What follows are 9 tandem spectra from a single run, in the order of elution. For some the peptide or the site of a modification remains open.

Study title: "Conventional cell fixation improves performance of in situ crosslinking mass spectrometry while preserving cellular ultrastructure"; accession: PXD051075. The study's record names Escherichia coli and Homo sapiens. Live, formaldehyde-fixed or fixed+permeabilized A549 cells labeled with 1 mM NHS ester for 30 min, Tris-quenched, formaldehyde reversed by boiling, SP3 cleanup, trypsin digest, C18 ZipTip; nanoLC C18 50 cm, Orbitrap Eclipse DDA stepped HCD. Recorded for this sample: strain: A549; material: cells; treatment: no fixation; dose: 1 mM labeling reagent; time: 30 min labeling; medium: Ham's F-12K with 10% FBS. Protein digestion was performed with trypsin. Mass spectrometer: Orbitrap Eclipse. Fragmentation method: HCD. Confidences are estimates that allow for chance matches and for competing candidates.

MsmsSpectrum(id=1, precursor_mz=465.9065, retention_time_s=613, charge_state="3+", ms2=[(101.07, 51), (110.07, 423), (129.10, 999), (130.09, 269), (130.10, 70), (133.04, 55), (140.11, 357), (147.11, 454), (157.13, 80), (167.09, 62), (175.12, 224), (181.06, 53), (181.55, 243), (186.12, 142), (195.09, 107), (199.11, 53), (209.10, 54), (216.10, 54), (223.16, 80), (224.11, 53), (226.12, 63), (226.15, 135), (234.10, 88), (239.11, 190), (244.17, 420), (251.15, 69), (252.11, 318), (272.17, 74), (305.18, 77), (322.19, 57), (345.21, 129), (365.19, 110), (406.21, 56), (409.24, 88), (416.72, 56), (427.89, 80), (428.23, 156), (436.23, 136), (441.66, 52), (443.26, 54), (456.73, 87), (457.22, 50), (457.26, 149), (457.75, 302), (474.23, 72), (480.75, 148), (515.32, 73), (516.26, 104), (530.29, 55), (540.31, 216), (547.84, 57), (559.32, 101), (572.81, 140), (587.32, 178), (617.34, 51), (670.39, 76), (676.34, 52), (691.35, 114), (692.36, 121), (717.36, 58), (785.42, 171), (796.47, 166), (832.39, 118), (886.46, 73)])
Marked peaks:
y1	147.11
y2	244.17
y5	717.36
y6	832.39
y7^2	480.75
y8^2	516.26
y9^2	572.81
y10^3	427.89
b3	252.11
b4	365.19
b5	436.23
y1-H2O	129.10
y1-NH3	130.09
y2-H2O	226.15
b3-H2O	234.10
a3	224.11
int. HIA	322.19
imm(H)	110.07
imm(C(cam))	133.04
Rank 1: GGHIAKDC[+57.0215]K[+56.0262]EPK
Estimated confidence: 90%
Alternative assignments: none
Mods: carbamidomethylation on C8 and propionylation on K9
Protein match: CCHC-type zinc finger nucleic acid binding protein (CNBP, P62633)
Protein positions: 80-91
Residues whose order the peaks leave open: C8-E10

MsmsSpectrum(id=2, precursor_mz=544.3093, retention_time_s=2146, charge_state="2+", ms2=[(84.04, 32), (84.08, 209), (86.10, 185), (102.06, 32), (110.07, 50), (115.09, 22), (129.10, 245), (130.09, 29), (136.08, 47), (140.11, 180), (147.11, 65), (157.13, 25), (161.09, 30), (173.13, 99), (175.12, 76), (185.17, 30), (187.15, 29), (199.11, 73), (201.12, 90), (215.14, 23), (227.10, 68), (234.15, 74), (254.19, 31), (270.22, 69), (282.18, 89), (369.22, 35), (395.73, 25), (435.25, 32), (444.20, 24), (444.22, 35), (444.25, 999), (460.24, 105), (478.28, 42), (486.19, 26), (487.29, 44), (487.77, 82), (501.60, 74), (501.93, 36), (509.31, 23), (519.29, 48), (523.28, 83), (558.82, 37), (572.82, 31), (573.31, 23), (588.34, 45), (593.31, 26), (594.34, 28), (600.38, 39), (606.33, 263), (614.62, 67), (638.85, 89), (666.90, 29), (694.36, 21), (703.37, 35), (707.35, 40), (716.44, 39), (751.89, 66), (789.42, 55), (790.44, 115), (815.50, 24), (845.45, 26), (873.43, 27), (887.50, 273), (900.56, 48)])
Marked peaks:
y1	175.12
y5	519.29
y6	606.33
y7	790.44
y7^2	395.73
y8	887.50
y8^2	444.25
y9^2	487.77
b2	201.12
y8-H2O^2	435.25
a2	173.13
int. PK[+56.0262]-CO	254.19
int. PK[+56.0262]	282.18
int. SPK[+56.0262]	369.22
imm(L/I)	86.10
Rank 1: ISPK[+56.0262]STGSVR
Estimated confidence: 90%
Alternative assignments: none
Mods: propionylation on K4
Protein match: ATP-binding cassette sub-family E member 1 (ABCE1, P61221)
Protein positions: 416-425
Residues whose order the peaks leave open: T6-V9

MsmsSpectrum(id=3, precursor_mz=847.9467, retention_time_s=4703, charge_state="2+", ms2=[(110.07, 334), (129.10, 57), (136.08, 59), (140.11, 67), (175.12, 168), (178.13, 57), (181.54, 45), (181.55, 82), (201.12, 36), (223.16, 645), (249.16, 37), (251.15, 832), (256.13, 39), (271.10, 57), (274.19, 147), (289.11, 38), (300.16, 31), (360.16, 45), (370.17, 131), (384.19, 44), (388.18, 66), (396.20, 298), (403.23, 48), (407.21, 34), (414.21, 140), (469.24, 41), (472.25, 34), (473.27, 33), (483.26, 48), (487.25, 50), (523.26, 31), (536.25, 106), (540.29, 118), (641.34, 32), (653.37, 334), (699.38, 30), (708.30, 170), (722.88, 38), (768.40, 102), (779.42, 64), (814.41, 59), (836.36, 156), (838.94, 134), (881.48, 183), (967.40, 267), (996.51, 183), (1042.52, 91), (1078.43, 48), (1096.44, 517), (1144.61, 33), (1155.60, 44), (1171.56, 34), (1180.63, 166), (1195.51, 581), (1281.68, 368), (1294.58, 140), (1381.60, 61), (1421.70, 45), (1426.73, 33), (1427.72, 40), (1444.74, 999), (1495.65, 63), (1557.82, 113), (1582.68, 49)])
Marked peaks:
y1	175.12
y2	274.19
y3	403.23
y4	540.29
y5	653.37
y6	768.40
y7	881.48
y8	996.51
y9	1180.63
y10	1281.68
y10^2	641.34
y11	1444.74
y11^2	722.88
y12	1557.82
y12^2	779.42
b2	251.15
b3	414.21
b5	699.38
b6	814.41
b8	1042.52
b9	1155.60
b11	1421.70
y4-NH3	523.26
y11-H2O	1426.73
y11-NH3	1427.72
b3-H2O	396.20
a2	223.16
prec-H2O^2	838.94
int. K[+56.0262]D	300.16
imm(H)	110.07
imm(Y)	136.08
Rank 1: HLYTK[+56.0262]DIDIHEVR
Estimated confidence: 90%
Alternative assignments: none
Mods: propionylation on K5
Protein match: Heterogeneous nuclear ribonucleoprotein U (HNRNPU, Q00839)
Protein positions: 348-360
Residues whose order the peaks leave open: none

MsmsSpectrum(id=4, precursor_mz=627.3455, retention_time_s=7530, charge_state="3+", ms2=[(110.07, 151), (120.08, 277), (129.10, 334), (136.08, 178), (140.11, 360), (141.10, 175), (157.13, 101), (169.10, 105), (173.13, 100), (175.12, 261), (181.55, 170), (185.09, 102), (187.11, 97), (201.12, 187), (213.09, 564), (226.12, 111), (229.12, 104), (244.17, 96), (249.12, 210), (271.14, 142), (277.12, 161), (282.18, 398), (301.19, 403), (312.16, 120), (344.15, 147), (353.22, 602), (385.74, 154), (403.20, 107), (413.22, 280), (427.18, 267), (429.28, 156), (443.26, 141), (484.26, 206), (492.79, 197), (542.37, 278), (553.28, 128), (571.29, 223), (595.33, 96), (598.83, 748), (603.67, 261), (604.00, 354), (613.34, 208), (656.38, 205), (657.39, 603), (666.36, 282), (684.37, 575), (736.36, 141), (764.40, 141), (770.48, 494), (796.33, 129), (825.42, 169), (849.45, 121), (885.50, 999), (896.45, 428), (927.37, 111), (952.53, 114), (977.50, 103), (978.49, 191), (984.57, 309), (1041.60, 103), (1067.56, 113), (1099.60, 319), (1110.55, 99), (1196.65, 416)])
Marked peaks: no ion series assigned
Rank 1: unidentified

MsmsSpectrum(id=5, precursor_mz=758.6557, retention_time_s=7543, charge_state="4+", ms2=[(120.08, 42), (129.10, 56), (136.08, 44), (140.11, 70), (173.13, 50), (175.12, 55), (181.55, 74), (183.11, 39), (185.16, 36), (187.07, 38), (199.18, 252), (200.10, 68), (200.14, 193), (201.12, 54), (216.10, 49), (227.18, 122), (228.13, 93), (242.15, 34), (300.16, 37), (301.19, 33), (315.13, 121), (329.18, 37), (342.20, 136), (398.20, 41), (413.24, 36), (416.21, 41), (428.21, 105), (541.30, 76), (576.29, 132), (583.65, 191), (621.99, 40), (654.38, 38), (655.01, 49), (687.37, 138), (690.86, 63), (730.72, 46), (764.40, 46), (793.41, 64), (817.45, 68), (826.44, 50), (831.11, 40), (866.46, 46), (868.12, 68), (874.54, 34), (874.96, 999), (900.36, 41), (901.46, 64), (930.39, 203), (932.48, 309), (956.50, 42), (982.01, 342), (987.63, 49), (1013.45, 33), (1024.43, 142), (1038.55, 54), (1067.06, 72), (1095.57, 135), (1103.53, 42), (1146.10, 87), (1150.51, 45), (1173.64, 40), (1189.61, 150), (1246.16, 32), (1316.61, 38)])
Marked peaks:
y1	175.12
y5	576.29
y8	901.46
y12^2	690.86
y15^2	874.96
y15^3	583.65
y16^2	932.48
y16^3	621.99
y17^2	982.01
y17^3	655.01
y18^2	1038.55
y19^2	1067.06
y20^2	1095.57
y20^3	730.72
y21^2	1146.10
y21^3	764.40
y22^2	1189.61
y22^3	793.41
y23^2	1246.16
y23^3	831.11
b2	227.18
b3	342.20
b4	413.24
b5	541.30
b6	654.38
b10	956.50
y15-NH3^2	866.46
a2	199.18
int. LS-CO	173.13
int. LS-H2O	183.11
int. DA	187.07
int. AQ	200.10
int. LS	201.12
int. TGG	216.10
int. GGI	228.13
int. QL	242.15
int. LDA	300.16
int. DAQ	315.13
int. QLS	329.18
int. LDAQ	428.21
Rank 1: LLDAQLSTGGIVDPSK[+56.0262]SHRVPLDVAC[+57.0215]AR
Estimated confidence: 90%
Alternative assignments: none
Mods: propionylation on K16 and carbamidomethylation on C26
Protein match: Plectin (PLEC, Q15149)
Protein positions: 3270-3297
Residues whose order the peaks leave open: P14-K16, S17-V20, P21-D23, V24-A27

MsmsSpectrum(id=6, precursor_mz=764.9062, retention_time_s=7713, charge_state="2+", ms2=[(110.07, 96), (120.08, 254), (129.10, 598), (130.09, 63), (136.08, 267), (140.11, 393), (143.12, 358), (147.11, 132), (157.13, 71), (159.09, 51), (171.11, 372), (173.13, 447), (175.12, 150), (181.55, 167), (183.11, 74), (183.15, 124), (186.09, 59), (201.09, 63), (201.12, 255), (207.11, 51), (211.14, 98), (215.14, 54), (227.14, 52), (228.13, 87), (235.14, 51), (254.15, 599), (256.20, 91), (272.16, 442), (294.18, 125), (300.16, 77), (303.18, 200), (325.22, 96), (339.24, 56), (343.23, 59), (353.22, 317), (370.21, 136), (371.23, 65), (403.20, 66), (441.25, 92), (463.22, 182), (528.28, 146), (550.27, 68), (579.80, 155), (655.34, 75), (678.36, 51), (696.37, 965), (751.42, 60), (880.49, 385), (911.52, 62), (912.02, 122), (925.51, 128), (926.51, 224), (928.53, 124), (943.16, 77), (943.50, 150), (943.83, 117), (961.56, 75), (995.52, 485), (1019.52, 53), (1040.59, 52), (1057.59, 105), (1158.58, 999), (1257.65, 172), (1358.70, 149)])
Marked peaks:
y1	147.11
y2	294.18
y3	441.25
y4	528.28
y6	696.37
y7	880.49
y8	995.52
y9	1158.58
y9^2	579.80
y10	1257.65
y11	1358.70
b2	171.11
b3	272.16
b4	371.23
y1-H2O	129.10
y1-NH3	130.09
y6-H2O	678.36
b3-H2O	254.15
b4-H2O	353.22
a2	143.12
a4	343.23
int. VT-CO	173.13
int. VT-H2O	183.11
int. VT	201.12
int. DK[+56.0262]	300.16
int. PASF	403.20
int. YDK[+56.0262]	463.22
int. PASFF	550.27
imm(F)	120.08
imm(Y)	136.08
Rank 1: AVTVYDK[+56.0262]PASFFK
Estimated confidence: 90%
Alternative assignments: none
Mods: propionylation on K7
Residues whose order the peaks leave open: A1-V2, P8-A9

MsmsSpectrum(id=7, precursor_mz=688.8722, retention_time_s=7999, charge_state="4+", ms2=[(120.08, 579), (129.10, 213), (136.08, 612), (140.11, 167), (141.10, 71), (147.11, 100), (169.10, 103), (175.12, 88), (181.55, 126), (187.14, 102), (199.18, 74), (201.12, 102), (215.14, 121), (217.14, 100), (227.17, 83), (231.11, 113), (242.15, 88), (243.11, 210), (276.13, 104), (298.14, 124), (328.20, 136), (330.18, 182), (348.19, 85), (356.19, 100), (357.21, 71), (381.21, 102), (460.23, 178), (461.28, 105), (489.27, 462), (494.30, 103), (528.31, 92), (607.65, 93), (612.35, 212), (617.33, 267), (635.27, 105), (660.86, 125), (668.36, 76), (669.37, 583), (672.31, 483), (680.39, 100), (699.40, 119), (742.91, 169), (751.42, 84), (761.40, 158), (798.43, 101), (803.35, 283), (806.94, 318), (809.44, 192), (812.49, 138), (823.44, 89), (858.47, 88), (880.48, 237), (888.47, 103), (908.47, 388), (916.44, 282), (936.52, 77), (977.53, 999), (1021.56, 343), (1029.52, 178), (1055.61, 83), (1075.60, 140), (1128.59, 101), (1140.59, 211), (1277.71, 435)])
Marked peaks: no ion series assigned
Rank 1: unassigned

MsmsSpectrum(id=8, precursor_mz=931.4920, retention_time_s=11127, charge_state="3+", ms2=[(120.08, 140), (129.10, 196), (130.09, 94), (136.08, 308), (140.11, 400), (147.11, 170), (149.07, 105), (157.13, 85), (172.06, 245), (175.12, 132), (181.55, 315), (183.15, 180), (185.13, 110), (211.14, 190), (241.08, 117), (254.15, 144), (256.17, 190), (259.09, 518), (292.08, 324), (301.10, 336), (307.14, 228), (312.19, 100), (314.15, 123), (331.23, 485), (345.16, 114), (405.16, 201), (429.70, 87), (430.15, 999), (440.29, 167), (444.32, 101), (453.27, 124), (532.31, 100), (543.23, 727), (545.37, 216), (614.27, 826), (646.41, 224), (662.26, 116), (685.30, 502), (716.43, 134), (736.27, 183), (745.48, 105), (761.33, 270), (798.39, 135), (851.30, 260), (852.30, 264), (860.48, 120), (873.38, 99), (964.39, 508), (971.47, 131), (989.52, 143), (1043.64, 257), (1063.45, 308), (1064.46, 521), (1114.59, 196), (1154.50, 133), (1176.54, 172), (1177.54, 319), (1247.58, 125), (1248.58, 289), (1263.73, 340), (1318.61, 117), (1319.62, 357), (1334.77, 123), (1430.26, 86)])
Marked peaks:
y1	147.11
y2	331.23
y3	444.32
y4	545.37
y5	646.41
y6	745.48
y9	1043.64
y11	1263.73
y12	1334.77
b2	292.08
b3	405.16
b6	662.26
b7	761.33
b9	971.47
y1-H2O	129.10
y1-NH3	130.09
int. LAA	256.17
int. C[+57.0215]LA	345.16
int. PLIE	453.27
imm(Y)	136.08
Rank 1: MC[+57.0215]LAADVPLIESGTAGYLGQVTTIK[+56.0262]K
Estimated confidence: 90%
Alternative assignments: none
Mods: carbamidomethylation on C2 and propionylation on K25
Protein match: SUMO-activating enzyme subunit 2 (UBA2, Q9UBT2)
Protein positions: 128-153
Residues whose order the peaks leave open: M1-C2, A4-D6, P8-L9, I10-T14, G16-Y17, L18-Q20

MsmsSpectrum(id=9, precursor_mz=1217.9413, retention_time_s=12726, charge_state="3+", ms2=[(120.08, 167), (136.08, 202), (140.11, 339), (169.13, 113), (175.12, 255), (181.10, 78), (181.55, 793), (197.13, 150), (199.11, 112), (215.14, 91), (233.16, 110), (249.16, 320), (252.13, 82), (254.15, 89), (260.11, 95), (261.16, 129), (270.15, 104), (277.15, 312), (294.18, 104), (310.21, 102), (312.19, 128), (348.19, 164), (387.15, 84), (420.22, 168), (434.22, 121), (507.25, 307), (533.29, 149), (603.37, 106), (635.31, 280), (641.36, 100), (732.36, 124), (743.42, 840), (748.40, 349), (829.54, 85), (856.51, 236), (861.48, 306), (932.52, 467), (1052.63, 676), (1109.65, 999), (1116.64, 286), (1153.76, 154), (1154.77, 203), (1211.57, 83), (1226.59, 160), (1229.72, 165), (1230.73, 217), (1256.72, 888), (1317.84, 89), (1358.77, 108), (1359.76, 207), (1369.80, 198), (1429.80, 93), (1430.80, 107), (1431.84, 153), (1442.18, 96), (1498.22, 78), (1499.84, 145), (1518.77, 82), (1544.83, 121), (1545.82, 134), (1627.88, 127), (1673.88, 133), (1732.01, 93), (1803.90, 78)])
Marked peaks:
y1	175.12
y4	420.22
y5	507.25
y6	635.31
y7	748.40
y8	861.48
y9	932.52
y10	1116.64
y11	1229.72
y12	1358.77
y13	1429.80
y14	1544.83
b2	215.14
b7	732.36
b2-H2O	197.13
imm(F)	120.08
imm(Y)	136.08
y11+i	1230.73
y13+i	1430.80
y14+i	1545.82
Rank 1: ITSGPFEPDLYK[+56.0262]SEMEVQDAELK[+56.0262]ALLQSSASR
Estimated confidence: 30%
Alternative assignments: none